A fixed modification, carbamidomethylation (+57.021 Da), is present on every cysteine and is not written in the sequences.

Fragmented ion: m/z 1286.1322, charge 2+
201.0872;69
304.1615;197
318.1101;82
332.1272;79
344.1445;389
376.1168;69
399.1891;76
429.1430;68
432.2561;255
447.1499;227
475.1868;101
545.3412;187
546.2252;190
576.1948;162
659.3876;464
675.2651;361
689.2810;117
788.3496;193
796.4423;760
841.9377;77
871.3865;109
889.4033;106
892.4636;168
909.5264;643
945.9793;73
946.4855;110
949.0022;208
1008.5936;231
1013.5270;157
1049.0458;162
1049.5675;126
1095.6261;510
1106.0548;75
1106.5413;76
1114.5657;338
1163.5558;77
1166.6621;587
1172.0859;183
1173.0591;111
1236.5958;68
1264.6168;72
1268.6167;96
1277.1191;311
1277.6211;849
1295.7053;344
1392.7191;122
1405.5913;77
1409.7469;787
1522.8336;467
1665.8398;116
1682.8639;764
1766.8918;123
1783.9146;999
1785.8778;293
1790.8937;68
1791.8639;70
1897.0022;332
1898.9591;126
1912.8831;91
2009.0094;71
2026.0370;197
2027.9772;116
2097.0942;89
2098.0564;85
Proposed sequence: VEDMAELTCLNEASVLHNLKER
P(correct): 99%
Monoisotopic mass: 2570.2469 Da; Error: +1.2 ppm; Share of listed intensity explained: 86%; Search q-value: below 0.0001; Protein: Myosin-9 (MYH9, P35579); Organism: Homo sapiens; Observed mass: 2570.250 Da; Order taken from the database: E21-R22
Peak labels:
304.16: y(2)
432.26: y(3)
545.34: y(4)
659.39: y(5)
796.44: y(6)
909.53: y(7)
1008.59: y(8)
1095.63: y(9)
1166.66: y(10)
1295.71: y(11)
1409.75: y(12)
1522.83: y(13)
1682.86: y(14)
841.94: y(14)^2+
1783.91: y(15)
892.46: y(15)^2+
1897.00: y(16)
949.00: y(16)^2+
2026.04: y(17)
1013.53: y(17)^2+
2097.09: y(18)
1049.05: y(18)^2+
1114.57: y(19)^2+
1172.09: y(20)^2+
1236.60: y(21)^2+
344.14: b(3)
475.19: b(4)
546.23: b(5)
675.27: b(6)
788.35: b(7)
889.40: b(8)
1405.59: b(12)
1912.88: b(17)
1392.72: y(12)-NH3
1665.84: y(14)-NH3
1766.89: y(15)-NH3
2009.01: y(17)-NH3
1106.05: y(19)-NH3^2+
1163.56: y(20)-NH3^2+
871.39: b(8)-H2O
1277.12: parent-H2O^2+
1277.62: parent-NH3^2+
201.09: int(AE)
318.11: int(DMA)
332.13: int(MAE)
376.12: int(EDM)

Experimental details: Sample species: Homo sapiens. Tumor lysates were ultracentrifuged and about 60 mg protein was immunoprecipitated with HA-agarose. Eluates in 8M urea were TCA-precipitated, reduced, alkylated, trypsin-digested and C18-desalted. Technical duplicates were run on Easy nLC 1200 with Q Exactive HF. Sample conditions: material: cell-derived xenograft tumor; extract: HA-agarose immunoprecipitate, tryptic digest. The proteins were cleaved with trypsin. Acquisition details: instrument Q Exactive HF, fragmentation HCD.